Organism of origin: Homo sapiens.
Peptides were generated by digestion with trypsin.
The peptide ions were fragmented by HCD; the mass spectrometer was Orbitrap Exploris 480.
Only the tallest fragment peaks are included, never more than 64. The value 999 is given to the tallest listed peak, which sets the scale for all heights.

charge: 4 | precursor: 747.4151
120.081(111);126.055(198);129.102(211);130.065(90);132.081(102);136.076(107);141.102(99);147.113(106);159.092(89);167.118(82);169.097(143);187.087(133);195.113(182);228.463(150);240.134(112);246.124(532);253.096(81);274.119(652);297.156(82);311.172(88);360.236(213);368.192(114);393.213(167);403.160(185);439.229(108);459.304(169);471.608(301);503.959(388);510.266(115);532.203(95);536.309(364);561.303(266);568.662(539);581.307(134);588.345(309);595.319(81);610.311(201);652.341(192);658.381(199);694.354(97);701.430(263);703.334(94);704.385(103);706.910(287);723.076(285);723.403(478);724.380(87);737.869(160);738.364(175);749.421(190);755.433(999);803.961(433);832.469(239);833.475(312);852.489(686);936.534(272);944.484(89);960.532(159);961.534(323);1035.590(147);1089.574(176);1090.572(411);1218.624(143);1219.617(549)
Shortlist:
  GAPAAAAAAAPPPTPAPPPPPAPVAAAAPARAPR (good)
Modified residues: none | Molecular formula: C136H216N40O36 | Mass error: +0.4 ppm | Explained intensity: 43% | Organism: Homo sapiens | Precursor neutral mass: 2985.631 Da
Matched peaks: 240.13 [APA internal]; 297.16 [b(4)]; 311.17 [APAA internal]; 368.19 [b(5)]; 393.21 [PPPT internal]; 439.23 [b(6)]; 471.61 [y(15)+++]; 503.96 [y(16)+++]; 510.27 [b(7)]; 536.31 [y(17)+++]; 561.30 [PPPTPA internal]; 568.66 [y(18)+++]; 581.31 [b(8)]; 652.34 [b(9)]; 658.38 [y(14)++]; 706.91 [y(15)++]; 723.08 [y(23)+++]; 755.43 [y(16)++]; 803.96 [y(17)++]; 852.49 [y(18)++]; 936.53 [y(20)++]; 1035.59 [y(22)++]
Probable co-eluting peptide: SWEEQMIEVGRK (2+), giving 147.11 [y(1)]; 274.12 [b(2)]; 360.24 [y(3)]; 403.16 [b(3)]; 459.30 [y(4)]; 532.20 [b(4)]; 588.35 [y(5)]; 701.43 [y(6)]; 832.47 [y(7)]; 960.53 [y(8)]; 1089.57 [y(9)]